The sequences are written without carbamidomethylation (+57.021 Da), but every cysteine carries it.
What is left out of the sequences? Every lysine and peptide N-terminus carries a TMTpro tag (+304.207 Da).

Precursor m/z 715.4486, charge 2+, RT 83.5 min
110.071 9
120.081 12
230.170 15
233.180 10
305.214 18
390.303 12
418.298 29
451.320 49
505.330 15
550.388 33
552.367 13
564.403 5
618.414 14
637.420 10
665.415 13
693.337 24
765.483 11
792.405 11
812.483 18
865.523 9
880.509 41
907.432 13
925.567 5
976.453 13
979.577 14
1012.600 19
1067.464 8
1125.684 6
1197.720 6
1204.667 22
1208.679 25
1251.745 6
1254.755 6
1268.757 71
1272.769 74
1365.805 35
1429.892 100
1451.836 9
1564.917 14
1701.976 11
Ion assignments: 451.320 (y1+), 550.388 (y2+), 665.415 (y3+), 812.483 (y4+), 925.567 (y5+), 1012.600 (y6+), 418.298 (b1+), 505.330 (b2+), 618.414 (b3+), 765.483 (b4+), 880.509 (b5+), 979.577 (b6+), 390.303 (a1+), 1429.892 (prec+), 120.081 (imm F), 305.214 (intact tag)
Hits:
1) LSIFDVK [secure]
Precursor mass error: -0.8 ppm; Explained intensity: 49%; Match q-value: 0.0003; Protein match: Small ribosomal subunit protein mS31 (Mrps31, B0BN56); Protein positions: 247-253; Organism: Rattus norvegicus; Observed mass: 1428.883 Da; Order not fixed by the main ion series: none

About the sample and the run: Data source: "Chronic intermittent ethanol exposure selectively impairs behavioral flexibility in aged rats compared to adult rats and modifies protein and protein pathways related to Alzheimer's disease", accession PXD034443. The specimen is from Rattus norvegicus. The peptides come from proteins digested with trypsin. The data come from Q Exactive HF.